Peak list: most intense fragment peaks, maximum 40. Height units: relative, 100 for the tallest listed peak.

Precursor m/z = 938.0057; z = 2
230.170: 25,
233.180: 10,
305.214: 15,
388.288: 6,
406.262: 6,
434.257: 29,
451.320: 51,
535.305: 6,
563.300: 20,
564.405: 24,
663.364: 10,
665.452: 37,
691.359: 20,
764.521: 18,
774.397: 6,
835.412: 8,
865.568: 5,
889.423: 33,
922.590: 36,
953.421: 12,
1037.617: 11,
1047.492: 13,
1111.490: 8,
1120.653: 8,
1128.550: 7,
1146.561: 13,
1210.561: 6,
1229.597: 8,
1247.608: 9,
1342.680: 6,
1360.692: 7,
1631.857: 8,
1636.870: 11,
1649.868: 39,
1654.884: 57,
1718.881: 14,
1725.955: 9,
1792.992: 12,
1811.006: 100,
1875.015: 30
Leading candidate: [TMTpro]-EEQM[Oxidation]DGTVTLK[TMTpro] (prob. 0.99)
Mods: a TMTpro tag on the N-terminus, oxidation on M4 and a TMTpro tag on K11 | Theoretical neutral mass: 1873.9952 Da | Error: +0.9 ppm | Explained intensity: 58% | Cleavages seen: 10 of 10 | From protein: DNA damage-binding protein 1 (DDB1, Q16531) | Organism: Homo sapiens
Marked peaks:
230.170: 25 = n/a,
233.180: 10 = n/a,
305.214: 15 = intact tag,
388.288: 6 = n/a,
406.262: 6 = a1,
434.257: 29 = b1,
451.320: 51 = y1,
535.305: 6 = a2,
563.300: 20 = b2,
564.405: 24 = y2,
663.364: 10 = a3,
665.452: 37 = y3,
691.359: 20 = b3,
764.521: 18 = y4,
774.397: 6 = b4-CH4SO,
835.412: 8 = n/a,
865.568: 5 = y5,
889.423: 33 = b5-CH4SO,
922.590: 36 = y6,
953.421: 12 = b5,
1037.617: 11 = y7,
1047.492: 13 = b7-CH4SO,
1111.490: 8 = b7,
1120.653: 8 = y8-CH4SO,
1128.550: 7 = n/a,
1146.561: 13 = b8-CH4SO,
1210.561: 6 = b8,
1229.597: 8 = n/a,
1247.608: 9 = b9-CH4SO,
1342.680: 6 = n/a,
1360.692: 7 = b10-CH4SO,
1631.857: 8 = n/a,
1636.870: 11 = n/a,
1649.868: 39 = n/a,
1654.884: 57 = n/a,
1718.881: 14 = n/a,
1725.955: 9 = n/a,
1792.992: 12 = n/a,
1811.006: 100 = n/a,
1875.015: 30 = precursor

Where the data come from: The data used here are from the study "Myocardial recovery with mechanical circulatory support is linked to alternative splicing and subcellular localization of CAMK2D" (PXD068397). The analysed material came from Homo sapiens. Protein digestion was performed with trypsin. Which instrument? Q Exactive HF-X. Multiply charged fragments may be listed at their singly charged m/z, since the data were charge-deconvoluted.